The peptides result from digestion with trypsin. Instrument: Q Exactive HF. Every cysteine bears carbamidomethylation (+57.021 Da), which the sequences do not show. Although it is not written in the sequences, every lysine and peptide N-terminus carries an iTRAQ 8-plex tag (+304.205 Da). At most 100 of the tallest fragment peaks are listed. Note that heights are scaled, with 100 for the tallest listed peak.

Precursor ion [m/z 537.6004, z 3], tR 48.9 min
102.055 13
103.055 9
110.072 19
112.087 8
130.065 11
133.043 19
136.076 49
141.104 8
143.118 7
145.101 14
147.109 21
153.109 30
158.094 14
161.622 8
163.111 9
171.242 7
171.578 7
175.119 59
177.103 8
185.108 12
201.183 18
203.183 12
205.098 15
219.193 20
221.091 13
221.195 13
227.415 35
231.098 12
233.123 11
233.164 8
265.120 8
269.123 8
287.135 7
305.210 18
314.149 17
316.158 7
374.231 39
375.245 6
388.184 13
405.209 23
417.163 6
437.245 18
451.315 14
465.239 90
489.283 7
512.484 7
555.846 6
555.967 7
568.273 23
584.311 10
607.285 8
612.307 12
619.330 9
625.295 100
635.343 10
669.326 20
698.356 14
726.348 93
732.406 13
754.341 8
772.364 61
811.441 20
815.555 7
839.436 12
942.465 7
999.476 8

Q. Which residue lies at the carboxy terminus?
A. The residue is arginine (R).

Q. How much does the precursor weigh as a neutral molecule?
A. In daltons, 1609.779, from (m/z − 1.00728) × 3.

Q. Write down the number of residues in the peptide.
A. It contains 11 residues.

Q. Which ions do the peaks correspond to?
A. 175.12 y(1) | 405.21 y(3) | 568.27 y(4) | 625.30 y(5) | 772.36 y(6) | 942.47 y(8) | 999.48 y(9) | 465.24 b(1) | 612.31 b(2) | 669.33 b(3) | 726.35 b(4) | 839.44 b(5) | 158.09 y(1)-NH3 | 287.14 y(2)-NH3 | 388.18 y(3)-NH3 | 607.29 y(5)-H2O | 754.34 y(6)-H2O | 437.25 a(1) | 584.31 a(2) | 698.36 a(4) | 811.44 a(5) | 177.10 internal FG-CO | 205.10 internal FG | 221.09 internal GY | 231.10 internal TE | 102.06 immonium E | 112.09 immonium R-NH3 | 133.04 immonium C(cam) | 136.08 immonium Y | 305.21 cleaved tag

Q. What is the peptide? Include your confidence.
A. CFGGLFGYTER
Match probability: 0.99
Other candidates: none found